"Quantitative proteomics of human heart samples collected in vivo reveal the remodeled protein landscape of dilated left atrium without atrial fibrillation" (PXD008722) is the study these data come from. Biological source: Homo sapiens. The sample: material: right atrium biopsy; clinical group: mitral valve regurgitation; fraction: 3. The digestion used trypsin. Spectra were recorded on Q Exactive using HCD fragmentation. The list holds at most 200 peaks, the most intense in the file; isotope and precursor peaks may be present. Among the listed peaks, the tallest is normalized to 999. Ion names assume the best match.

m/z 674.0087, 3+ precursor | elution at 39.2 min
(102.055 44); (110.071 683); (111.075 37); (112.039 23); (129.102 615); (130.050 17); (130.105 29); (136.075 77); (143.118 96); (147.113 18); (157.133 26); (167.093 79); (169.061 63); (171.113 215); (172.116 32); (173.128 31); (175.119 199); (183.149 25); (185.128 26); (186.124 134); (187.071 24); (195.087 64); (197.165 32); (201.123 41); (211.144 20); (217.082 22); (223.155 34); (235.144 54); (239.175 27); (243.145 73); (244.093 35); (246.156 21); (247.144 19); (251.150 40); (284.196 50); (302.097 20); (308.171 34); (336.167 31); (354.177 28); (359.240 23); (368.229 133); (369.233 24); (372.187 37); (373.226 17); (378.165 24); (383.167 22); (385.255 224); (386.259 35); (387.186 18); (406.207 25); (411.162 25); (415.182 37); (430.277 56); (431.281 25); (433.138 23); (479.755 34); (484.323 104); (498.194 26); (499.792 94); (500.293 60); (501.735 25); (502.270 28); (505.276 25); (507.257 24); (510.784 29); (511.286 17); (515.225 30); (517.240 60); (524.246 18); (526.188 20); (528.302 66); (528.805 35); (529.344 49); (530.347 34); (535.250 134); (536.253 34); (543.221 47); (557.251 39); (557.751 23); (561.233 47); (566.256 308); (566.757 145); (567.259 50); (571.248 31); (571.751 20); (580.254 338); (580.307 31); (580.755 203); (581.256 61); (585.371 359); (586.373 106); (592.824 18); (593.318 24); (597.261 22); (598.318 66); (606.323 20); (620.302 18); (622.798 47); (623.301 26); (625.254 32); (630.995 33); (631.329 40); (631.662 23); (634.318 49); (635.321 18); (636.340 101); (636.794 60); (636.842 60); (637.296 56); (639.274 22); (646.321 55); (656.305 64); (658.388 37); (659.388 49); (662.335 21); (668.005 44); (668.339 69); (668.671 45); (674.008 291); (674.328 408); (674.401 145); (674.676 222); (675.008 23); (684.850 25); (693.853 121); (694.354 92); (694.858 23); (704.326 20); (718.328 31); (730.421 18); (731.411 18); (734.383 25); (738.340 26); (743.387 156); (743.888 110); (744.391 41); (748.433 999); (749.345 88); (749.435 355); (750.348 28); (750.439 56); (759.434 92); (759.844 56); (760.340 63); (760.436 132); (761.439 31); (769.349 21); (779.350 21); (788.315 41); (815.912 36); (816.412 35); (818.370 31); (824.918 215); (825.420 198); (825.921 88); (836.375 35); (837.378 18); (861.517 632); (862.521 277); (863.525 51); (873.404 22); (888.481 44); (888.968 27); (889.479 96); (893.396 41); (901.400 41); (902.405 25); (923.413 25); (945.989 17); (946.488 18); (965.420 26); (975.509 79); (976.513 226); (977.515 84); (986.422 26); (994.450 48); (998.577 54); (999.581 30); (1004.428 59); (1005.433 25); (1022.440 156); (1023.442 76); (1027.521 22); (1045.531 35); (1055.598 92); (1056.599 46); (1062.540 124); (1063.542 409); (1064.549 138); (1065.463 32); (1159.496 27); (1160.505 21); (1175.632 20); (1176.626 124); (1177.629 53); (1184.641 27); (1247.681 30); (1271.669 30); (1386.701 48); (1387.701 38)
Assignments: y6 = 748.433, imm. H = 110.071, y7 = 861.517, y5 = 585.371, y6 iso1 = 749.435, b11^2 = 580.254, prec^3 = 674.008, y7 iso1 = 862.521, y3 = 385.255, y14^2 = 824.918, b11^2 iso1 = 580.755, y1 = 175.119, y14^2 iso1 = 825.420, b10 = 1022.440, y13^2 = 743.387, b5 = 535.250, internal-GK = 186.124, y3-NH3 = 368.229, y12^2 = 693.853, y13^2 iso1 = 743.888, y5 iso1 = 586.373, y4 = 484.323, y11^2 = 636.340, y8^2 = 499.792, y9 = 1055.598, y12^2 iso1 = 694.354, y14^2 iso2 = 825.921, b7 = 749.345, internal-GH-CO = 167.093, imm. Y = 136.075, b10 iso1 = 1023.442, internal-GGK = 243.145, prec-NH3^3 = 668.339, y9^2 = 528.302, internal-GH = 195.087, b14-NH3^2 = 760.340, b2-H2O = 169.061, b11^2 iso2 = 581.256, y11^2 iso1 = 636.842, b12^2 = 636.794, y8^2 iso1 = 500.293, b5-H2O = 517.240, b10-H2O = 1004.428, y6 iso2 = 750.439, b14-H2O^2 = 759.844, b12^2 iso1 = 637.296, y8 = 998.577, y7 iso2 = 863.525, b6 = 634.318, a10 = 994.450, y12 = 1386.701, y9 iso1 = 1056.599, prec-NH3^3 iso1 = 668.671, a1 = 102.055, prec-H2O^3 = 668.005, internal-TV = 201.123, y13^2 iso2 = 744.391, internal-HL = 251.150, y17^3 iso1 = 631.329, y12 iso1 = 1387.701, imm. H iso1 = 111.075, b4 = 372.187, y14-H2O^2 = 815.912, b3 = 244.093, b8 = 836.375, y3 iso1 = 386.259, y14-H2O^2 iso1 = 816.412, y9^2 iso1 = 528.805, b5 iso1 = 536.253, internal-HL-CO = 223.155, internal-GHL = 308.171, y17^3 = 630.995, b13^2 = 718.328, internal-TV-CO = 173.128, b11-H2O^2 = 571.248, y11 = 1271.669, y8 iso1 = 999.581, b4-H2O = 354.177, b7 iso1 = 750.348, b11 = 1159.496, y15^2 = 888.968, y10 = 1184.641, b9 = 965.420, internal-SEGH = 411.162, y13-H2O^2 = 734.383, b10-H2O iso1 = 1005.433, internal-PI-CO = 183.149, y12-H2O^2 = 684.850, internal-GGKY = 406.207, a5 = 507.257, b2 = 187.071, internal-YVD = 378.165, y3-NH3 iso1 = 369.233, y12^2 iso2 = 694.858, y17^3 iso2 = 631.662, internal-SE = 217.082, b11 iso1 = 1160.505, internal-PI = 211.144, a6 = 606.323, b11-H2O^2 iso1 = 571.751, y6-H2O = 730.421, y17^2 iso1 = 946.488, b6 iso1 = 635.321, y10^2 = 592.824, b8 iso1 = 837.378, y6-NH3 = 731.411, b1 = 130.050, y17^2 = 945.989
Shortlist:
- [+42.0106]-SGGKYVDSEGHLYTVPIR | 99%
PTMs: acetylation on the N-terminus
Chemical formula: C90H138N24O29
Precursor mass error: -0.9 ppm
Explained intensity: 62%
Backbone bonds with an ion: 16 of 17
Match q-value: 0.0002
Source protein: Caveolin-1 (CAV1, Q03135)
Location: 2-19
Likely co-fragmented peptide: VALSSETEVALAR (2+, m/z 673.37): b2 = 171.113, y2 = 246.156, b3 = 284.196, y3 = 359.240, y4 = 430.277, y5 = 529.344, y6 = 658.388, y7 = 759.434, y8 = 888.481, y9 = 975.509, y10 = 1062.540, y11 = 1175.632